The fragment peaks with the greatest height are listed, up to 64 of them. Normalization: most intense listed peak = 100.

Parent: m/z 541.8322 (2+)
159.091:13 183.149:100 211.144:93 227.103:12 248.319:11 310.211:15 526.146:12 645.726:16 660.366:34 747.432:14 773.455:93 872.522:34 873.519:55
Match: PLVLSDIVAR
Confidence: medium
Measured neutral mass: 1081.650 Da
Fragment assignments: 183.15 a2 | 211.14 b2 | 310.21 b3 | 660.37 y6 | 773.46 y7 | 872.52 y8

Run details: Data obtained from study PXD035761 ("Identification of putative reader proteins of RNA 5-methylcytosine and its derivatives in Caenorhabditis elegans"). The sample was prepared from Caenorhabditis elegans. Experimental condition: material: whole worm lysate, RNA bait pulldown; time: gravid adult; medium: NGM plates with E. coli HB101. For digestion, trypsin was used. Source instrument: Q Exactive. The peak lists were processed by MaxQuant, which moves fragments of known charge to their 1+ m/z.